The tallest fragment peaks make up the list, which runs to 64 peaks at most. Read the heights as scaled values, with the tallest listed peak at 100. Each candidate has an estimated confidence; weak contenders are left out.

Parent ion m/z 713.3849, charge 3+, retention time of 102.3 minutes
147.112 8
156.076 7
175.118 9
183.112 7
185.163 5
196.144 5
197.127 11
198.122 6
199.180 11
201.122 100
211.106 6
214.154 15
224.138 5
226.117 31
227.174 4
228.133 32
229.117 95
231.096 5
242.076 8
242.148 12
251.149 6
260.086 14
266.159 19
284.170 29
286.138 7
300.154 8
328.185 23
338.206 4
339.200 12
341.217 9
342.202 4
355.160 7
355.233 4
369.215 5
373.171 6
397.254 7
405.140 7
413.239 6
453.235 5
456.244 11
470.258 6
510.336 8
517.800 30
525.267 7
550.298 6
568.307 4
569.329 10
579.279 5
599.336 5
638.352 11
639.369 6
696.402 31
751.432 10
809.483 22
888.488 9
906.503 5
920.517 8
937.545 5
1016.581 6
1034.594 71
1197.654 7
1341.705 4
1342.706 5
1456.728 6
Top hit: DLVQLLDGSYPQIGELIHK
Match confidence: 0.99
PTMs: none | Elemental formula: C97H156N24O30 | Calculated mass: 2137.1419 Da | Precursor mass error: -4.2 ppm | Intensity explained: 85% | Bond coverage: 15 of 18 | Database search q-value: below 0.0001 | From protein: Molybdopterin synthase catalytic subunit (NITMOv2_1438, A0A0K2GA93) | Protein positions: 60-78 | Protein's organism: Nitrospira moscoviensis | Precursor neutral mass: 2137.133 Da | Stretches of unproven order: D1-L2, G8-S9, G14-E15
Annotated peaks: {"201.122": "a2", "229.117": "b2", "1034.594": "y9", "228.133": "internal VQ", "226.117": "internal PQ", "696.402": "y6", "517.800": "y9++", "284.170": "y2", "328.185": "b3", "809.483": "y7", "266.159": "y2-H2O", "214.154": "internal QL-CO", "260.086": "internal DGS", "242.148": "internal QL", "339.200": "internal PQI", "638.352": "internal PQIGEL", "456.244": "b4", "199.180": "internal LL-CO", "569.329": "b5", "341.217": "internal LVQ", "920.517": "y8-NH3", "510.336": "y4", "147.112": "y1", "242.076": "internal DGS-H2O", "300.154": "internal IGE", "286.138": "internal LDG", "1197.654": "y10", "397.254": "y3", "525.267": "internal PQIGE", "1456.728": "y13", "1016.581": "y9-H2O", "470.258": "internal QLLD", "198.122": "internal PQ-CO", "251.149": "internal IH", "413.239": "internal IGEL", "211.106": "b2-H2O", "373.171": "internal LDGS", "1342.706": "y12 M+1", "599.336": "y10++", "937.545": "y8", "355.233": "internal QLL", "1341.705": "y12", "227.174": "internal LL", "342.202": "internal LLD"}

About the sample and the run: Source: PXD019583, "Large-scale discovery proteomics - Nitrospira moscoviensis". The biological material was derived from Nitrospira moscoviensis. Conditions of this sample: run type: fraction series; strain: M-1; genome: NZ_CP011801.1; material: cells; medium: NOB mineral salts medium with nitrite; setting: membrane bioreactor, steady state; extract: soluble protein fraction, high pH reversed-phase fractionated; fraction: high pH fraction 6. The protease here was trypsin. What were the spectra measured on? Q Exactive.